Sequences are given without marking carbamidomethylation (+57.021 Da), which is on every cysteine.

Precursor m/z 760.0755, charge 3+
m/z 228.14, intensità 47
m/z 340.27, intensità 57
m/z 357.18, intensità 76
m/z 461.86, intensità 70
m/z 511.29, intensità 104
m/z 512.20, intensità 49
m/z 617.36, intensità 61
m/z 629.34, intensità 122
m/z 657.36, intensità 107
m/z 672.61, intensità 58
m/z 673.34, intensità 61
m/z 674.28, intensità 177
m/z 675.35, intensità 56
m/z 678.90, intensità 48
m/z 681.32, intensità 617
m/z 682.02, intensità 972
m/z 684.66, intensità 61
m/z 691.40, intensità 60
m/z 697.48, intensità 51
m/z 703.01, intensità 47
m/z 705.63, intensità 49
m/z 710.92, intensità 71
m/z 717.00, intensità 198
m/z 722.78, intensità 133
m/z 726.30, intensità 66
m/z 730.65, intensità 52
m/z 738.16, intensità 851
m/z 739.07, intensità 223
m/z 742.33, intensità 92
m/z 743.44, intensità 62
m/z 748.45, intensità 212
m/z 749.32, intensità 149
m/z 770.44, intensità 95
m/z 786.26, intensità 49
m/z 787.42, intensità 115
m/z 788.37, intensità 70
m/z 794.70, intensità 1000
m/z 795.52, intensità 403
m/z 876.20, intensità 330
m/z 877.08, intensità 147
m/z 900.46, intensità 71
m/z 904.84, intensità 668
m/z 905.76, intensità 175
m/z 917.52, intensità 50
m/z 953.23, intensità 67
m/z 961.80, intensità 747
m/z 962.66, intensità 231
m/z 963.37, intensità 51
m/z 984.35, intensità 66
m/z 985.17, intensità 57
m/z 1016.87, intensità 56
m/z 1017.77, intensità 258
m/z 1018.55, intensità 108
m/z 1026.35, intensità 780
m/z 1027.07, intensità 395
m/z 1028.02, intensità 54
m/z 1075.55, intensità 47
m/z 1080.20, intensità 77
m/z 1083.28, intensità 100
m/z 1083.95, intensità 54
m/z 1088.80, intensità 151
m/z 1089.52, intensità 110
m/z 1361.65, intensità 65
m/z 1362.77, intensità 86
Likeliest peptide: LNENGYIIPGLGDAGDKVFGTK
Estimated probability: 0.99
Close rivals: none
Elemental formula: C102H160N26O33 | Theoretical neutral mass: 2277.1641 Da | Mass error: +17.8 ppm | Explained intensity: 53% | Backbone bonds with an ion: 9 of 21 | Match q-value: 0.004
Peak identities:
m/z 228.14, intensità 47 "b2"
m/z 340.27, intensità 57 "?"
m/z 357.18, intensità 76 "b3"
m/z 461.86, intensità 70 "y9++"
m/z 511.29, intensità 104 "b5-NH3"
m/z 512.20, intensità 49 "?"
m/z 617.36, intensità 61 "?"
m/z 629.34, intensità 122 "?"
m/z 657.36, intensità 107 "?"
m/z 672.61, intensità 58 "?"
m/z 673.34, intensità 61 "b6-H2O"
m/z 674.28, intensità 177 "b6-NH3"
m/z 675.35, intensità 56 "b6-NH3 13C"
m/z 678.90, intensità 48 "?"
m/z 681.32, intensità 617 "y14++"
m/z 682.02, intensità 972 "?"
m/z 684.66, intensità 61 "?"
m/z 691.40, intensità 60 "b6"
m/z 697.48, intensità 51 "?"
m/z 703.01, intensità 47 "?"
m/z 705.63, intensità 49 "?"
m/z 710.92, intensità 71 "?"
m/z 717.00, intensità 198 "?"
m/z 722.78, intensità 133 "y21+++"
m/z 726.30, intensità 66 "?"
m/z 730.65, intensità 52 "?"
m/z 738.16, intensità 851 "y15++"
m/z 739.07, intensità 223 "?"
m/z 742.33, intensità 92 "?"
m/z 743.44, intensità 62 "?"
m/z 748.45, intensità 212 "?"
m/z 749.32, intensità 149 "?"
m/z 770.44, intensità 95 "?"
m/z 786.26, intensità 49 "?"
m/z 787.42, intensità 115 "b7-NH3"
m/z 788.37, intensità 70 "b7-NH3 13C"
m/z 794.70, intensità 1000 "y16++"
m/z 795.52, intensità 403 "?"
m/z 876.20, intensità 330 "y17++"
m/z 877.08, intensità 147 "?"
m/z 900.46, intensità 71 "b8-NH3"
m/z 904.84, intensità 668 "y18++"
m/z 905.76, intensità 175 "?"
m/z 917.52, intensità 50 "b8"
m/z 953.23, intensità 67 "?"
m/z 961.80, intensità 747 "y19++"
m/z 962.66, intensità 231 "?"
m/z 963.37, intensità 51 "?"
m/z 984.35, intensità 66 "?"
m/z 985.17, intensità 57 "?"
m/z 1016.87, intensità 56 "?"
m/z 1017.77, intensità 258 "?"
m/z 1018.55, intensità 108 "?"
m/z 1026.35, intensità 780 "y20++"
m/z 1027.07, intensità 395 "?"
m/z 1028.02, intensità 54 "?"
m/z 1075.55, intensità 47 "?"
m/z 1080.20, intensità 77 "?"
m/z 1083.28, intensità 100 "y21++"
m/z 1083.95, intensità 54 "?"
m/z 1088.80, intensità 151 "?"
m/z 1089.52, intensità 110 "?"
m/z 1361.65, intensità 65 "y14"
m/z 1362.77, intensità 86 "?"

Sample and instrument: The sample: organism: Azotobacter chroococcum; strain: NCIMB 8003; material: cells. The proteins had been digested by trypsin. Measured on Orbitrap Fusion (CID). Fragment m/z values are accurate only to about 0.5.